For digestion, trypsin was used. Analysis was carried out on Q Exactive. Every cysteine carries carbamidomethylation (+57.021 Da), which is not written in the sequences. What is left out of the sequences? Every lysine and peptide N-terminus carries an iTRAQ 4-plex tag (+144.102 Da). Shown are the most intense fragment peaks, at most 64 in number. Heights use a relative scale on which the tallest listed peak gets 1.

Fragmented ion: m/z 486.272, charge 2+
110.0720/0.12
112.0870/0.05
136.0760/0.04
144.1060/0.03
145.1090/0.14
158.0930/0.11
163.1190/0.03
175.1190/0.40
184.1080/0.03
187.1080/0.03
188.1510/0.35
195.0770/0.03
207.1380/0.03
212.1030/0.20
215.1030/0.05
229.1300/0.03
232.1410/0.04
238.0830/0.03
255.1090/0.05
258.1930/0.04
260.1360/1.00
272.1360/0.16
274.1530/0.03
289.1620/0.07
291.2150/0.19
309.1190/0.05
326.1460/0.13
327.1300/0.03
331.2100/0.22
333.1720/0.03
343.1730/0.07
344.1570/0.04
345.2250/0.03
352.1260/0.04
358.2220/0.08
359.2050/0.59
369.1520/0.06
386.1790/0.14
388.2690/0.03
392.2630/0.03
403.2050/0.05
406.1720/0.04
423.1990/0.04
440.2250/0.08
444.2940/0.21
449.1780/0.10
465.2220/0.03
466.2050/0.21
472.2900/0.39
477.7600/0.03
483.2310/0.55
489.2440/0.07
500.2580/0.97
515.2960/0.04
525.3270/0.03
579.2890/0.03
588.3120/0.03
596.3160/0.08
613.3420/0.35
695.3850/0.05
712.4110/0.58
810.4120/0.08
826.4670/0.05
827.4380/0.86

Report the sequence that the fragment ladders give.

Precursor m/z 486.272 at 2+ works out to 970.529 Da neutral mass.

With water plus a proton (19.018) as the starting point, the y ladder from the C-terminus reads:
y1 175.1190: +156.1012 = R
y2 289.1620: +114.0430 = N
y3 403.2050: +114.0430 = N
y4 500.2580: +97.0530 = P
y5 613.3420: +113.0840 = L/I
y6 712.4110: +99.0690 = V
What is left from the last y ion to MH+: 259.13 = D with the terminal +144.10

b ions: N-terminus first, starting mass one proton (1.007):
b1 260.1360: +259.1287 = D with the terminal +144.10
b2 359.2050: +99.0690 = V
b3 472.2900: +113.0850 = L/I

Match = DVLPNNR, mass (calc.) = 970.532 Da. Caveat: nothing in these steps tells L from I.

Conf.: secure, 99%
Annotation: imm R-17 = 112.0870; whole tag = 145.1090; y1-17 = 158.0930; y1 = 175.1190; internal PN-28 = 184.1080; internal PN = 212.1030; a1 = 232.1410; b1 = 260.1360; y2-17 = 272.1360; y2 = 289.1620; internal PNN = 326.1460; a2 = 331.2100; b2 = 359.2050; y3-17 = 386.1790; y3 = 403.2050; a3 = 444.2940; b3 = 472.2900; precursor-17(2+) = 477.7600; y4-17 = 483.2310; y4 = 500.2580; y5-17 = 596.3160; y5 = 613.3420; y6-17 = 695.3850; y6 = 712.4110